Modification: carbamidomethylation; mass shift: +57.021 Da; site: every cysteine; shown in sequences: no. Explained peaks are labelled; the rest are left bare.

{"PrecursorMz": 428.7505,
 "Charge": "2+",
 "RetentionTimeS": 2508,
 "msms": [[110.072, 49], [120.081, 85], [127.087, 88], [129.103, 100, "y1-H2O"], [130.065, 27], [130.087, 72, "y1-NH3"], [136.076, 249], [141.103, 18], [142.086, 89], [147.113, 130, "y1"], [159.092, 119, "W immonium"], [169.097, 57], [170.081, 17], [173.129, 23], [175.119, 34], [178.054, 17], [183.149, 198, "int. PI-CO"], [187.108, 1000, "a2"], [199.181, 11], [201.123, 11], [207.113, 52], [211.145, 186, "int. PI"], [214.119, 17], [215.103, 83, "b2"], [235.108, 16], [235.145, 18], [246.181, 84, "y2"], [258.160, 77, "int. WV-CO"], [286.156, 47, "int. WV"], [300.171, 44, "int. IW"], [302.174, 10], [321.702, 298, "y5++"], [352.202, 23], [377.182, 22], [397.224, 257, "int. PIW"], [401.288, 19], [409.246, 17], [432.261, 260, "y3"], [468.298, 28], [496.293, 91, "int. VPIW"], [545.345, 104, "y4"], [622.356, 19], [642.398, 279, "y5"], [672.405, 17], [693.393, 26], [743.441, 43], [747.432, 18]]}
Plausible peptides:
- DVPIWVK 98%
PTMs: none | Elemental formula: C42H65N9O10 | Calculated monoisotopic mass: 855.4854 Da | Cleavages seen: 5 of 6

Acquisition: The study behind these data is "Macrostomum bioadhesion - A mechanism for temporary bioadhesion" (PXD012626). The sample under study is from Macrostomum lignano. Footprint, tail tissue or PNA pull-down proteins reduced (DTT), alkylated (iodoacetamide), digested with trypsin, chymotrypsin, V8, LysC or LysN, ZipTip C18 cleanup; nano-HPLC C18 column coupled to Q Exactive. Experimental condition: strain: DV1; material: tail tissue; extract: deglycosylated. Enzyme: trypsin. Mass spectrometer Q Exactive, fragmentation HCD.